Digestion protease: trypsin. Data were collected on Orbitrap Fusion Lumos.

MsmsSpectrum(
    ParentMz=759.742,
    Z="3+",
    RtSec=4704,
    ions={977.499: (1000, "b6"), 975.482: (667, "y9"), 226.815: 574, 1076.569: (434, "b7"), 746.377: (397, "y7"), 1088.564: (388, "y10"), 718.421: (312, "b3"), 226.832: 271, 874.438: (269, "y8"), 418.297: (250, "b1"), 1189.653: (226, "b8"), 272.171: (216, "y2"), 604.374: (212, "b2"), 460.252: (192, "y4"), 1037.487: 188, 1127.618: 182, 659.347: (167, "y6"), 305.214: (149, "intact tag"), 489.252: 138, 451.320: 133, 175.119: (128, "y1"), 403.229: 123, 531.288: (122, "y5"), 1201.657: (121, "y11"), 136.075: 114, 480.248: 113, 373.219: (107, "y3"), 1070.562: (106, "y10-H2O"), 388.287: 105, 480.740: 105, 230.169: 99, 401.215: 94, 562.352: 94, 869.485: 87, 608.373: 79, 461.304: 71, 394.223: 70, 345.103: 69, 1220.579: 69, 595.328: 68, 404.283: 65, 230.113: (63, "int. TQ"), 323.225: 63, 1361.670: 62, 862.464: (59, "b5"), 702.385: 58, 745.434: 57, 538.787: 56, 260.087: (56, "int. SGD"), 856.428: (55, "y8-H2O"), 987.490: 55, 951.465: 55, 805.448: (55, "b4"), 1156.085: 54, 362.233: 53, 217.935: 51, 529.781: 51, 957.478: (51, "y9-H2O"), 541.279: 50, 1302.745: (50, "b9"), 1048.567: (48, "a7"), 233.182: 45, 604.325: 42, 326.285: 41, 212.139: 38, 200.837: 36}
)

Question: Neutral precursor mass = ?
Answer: Using (m/z − 1.00728) × 3, the mass is 2276.204 Da.

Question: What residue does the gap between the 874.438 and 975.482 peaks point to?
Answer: The separation is 101.044, consistent with threonine (T) at residue mass 101.048.

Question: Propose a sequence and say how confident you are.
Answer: [+304.2071]-LWNSGDVLLTQSQASTPR
Probability correct: 99%

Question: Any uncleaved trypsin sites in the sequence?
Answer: Count: 0.